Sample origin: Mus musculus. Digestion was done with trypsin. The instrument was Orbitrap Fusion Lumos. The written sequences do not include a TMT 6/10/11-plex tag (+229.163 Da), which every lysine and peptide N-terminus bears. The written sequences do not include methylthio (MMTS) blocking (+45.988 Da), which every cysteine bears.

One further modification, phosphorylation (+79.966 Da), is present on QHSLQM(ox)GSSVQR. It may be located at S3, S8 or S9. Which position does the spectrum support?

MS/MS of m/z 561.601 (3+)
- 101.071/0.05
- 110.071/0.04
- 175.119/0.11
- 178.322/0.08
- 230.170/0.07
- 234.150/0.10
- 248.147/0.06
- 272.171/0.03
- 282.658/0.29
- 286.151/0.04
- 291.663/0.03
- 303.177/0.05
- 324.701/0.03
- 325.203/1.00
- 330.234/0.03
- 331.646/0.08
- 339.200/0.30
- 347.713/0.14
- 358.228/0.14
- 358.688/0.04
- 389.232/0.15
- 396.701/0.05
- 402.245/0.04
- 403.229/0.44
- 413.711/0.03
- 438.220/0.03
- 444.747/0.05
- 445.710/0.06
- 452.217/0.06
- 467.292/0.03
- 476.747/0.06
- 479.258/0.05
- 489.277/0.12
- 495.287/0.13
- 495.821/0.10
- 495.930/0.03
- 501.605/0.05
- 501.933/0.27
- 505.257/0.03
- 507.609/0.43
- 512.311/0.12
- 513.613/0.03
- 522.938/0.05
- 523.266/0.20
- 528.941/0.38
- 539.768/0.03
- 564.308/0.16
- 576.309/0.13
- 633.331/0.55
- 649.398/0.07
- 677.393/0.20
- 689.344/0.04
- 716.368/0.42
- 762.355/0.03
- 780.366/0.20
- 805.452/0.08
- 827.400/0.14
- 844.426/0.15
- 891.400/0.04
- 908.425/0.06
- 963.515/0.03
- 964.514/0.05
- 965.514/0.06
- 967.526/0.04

Supporting ion data: y5 at 576.309, y6 at 633.331 and y7 at 780.366. Fit: S3, not S8. Modification at S3 explains y5 at 576.309, y6 at 633.331 and y7 at 780.366; modification at S9 does not. Answer: S3 (QHS(ph)LQM(ox)GSSVQR).

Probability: 99%
Labelled peaks: 633.331 = y6; 403.229 = b5-H3PO4++; 716.368 = y7-CH4SO; 528.941 = precursor-H3PO4+++; 339.200 = b4-H3PO4++; 282.658 = b3-H3PO4++; 677.393 = b4-H3PO4; 780.366 = y7; 564.308 = b3-H3PO4; 844.426 = y8-CH4SO; 358.228 = b1; 576.309 = y5; 495.287 = b2; 489.277 = y4; 175.119 = y1; 805.452 = b5-H3PO4; 331.646 = b3++; 230.170 = whole tag; 476.747 = b6-H3PO4++; 452.217 = b5++; 248.147 = b2++; 908.425 = y8; 445.710 = y8-H2O++; 303.177 = y2; 101.071 = imm. Q; 286.151 = y2-NH3; 891.400 = y8-NH3; 110.071 = imm. H; 402.245 = y3; 467.292 = a2; 762.355 = y7-H2O; 330.234 = a1; 505.257 = b7-H3PO4++